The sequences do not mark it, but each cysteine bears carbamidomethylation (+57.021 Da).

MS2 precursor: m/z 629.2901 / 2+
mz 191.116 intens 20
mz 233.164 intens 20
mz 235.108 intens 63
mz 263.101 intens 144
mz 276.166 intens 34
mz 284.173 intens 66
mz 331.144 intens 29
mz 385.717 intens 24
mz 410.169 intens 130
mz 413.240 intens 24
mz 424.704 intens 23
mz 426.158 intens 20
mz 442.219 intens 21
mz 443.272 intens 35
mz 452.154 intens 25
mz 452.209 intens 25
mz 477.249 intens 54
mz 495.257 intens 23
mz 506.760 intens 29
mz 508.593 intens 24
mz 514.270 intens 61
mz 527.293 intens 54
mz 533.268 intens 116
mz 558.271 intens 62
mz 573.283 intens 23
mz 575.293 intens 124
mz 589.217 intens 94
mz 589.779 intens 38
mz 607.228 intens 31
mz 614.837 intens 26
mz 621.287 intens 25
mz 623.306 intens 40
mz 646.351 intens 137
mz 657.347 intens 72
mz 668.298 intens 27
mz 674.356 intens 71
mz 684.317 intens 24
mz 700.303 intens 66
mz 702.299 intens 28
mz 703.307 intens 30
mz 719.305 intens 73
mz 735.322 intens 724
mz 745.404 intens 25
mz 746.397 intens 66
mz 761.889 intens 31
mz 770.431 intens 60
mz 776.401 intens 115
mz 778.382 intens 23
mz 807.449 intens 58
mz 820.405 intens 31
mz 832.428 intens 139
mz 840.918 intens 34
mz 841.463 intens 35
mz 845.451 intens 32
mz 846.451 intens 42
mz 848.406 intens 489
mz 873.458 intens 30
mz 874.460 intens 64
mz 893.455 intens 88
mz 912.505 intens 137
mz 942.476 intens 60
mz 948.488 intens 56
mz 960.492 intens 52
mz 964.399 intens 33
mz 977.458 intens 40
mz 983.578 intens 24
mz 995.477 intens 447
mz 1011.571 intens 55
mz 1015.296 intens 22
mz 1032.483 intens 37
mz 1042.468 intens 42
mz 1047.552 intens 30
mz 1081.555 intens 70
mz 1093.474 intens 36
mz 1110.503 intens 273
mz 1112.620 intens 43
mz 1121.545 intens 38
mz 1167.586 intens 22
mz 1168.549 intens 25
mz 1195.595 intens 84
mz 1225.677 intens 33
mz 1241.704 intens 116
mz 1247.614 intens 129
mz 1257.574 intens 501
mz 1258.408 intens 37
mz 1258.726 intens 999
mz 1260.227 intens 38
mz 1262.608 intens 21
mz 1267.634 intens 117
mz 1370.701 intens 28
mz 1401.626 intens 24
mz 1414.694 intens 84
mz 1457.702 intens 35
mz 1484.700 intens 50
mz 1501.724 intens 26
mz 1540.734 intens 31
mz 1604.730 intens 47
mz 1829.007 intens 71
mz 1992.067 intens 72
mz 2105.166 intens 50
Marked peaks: y2 (284.173); y4 (575.293); y5 (735.322); y6 (848.406); y6^2 (424.704); y7 (995.477); y8 (1110.503); b2 (263.101); b3 (410.169); y4-NH3 (558.271); a2 (235.108); p (1257.574); int. CQYH (589.217)
Candidate: FDFLCQYHK (confidence 99%)
Mods: only the fixed ones
Elemental formula: C59H80N14O15S
Mass error: +0.6 ppm
Matched intensity: 38%
Bond coverage: 6 of 8
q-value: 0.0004
Species: Mus musculus
Stretches of unproven order: Q6-Y7, H8-K9

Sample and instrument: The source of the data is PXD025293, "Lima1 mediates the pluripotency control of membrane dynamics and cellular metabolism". The sample comes from Mus musculus. The study examines the role of Lima1 in mouse embryos and pluripotent stem cells, including its control by the naive pluripotency circuit and its function in membrane blebbing and mitochondrial energetics. This proteomics dataset identifies potential Lima1 interactors by proximity-dependent biotinylation followed by enrichment of biotinylated peptides. For digestion, trypsin was used. The measurements were made on timsTOF Pro. Processing: isotope clusters collapsed and converted to charge 1; other peaks left as measured.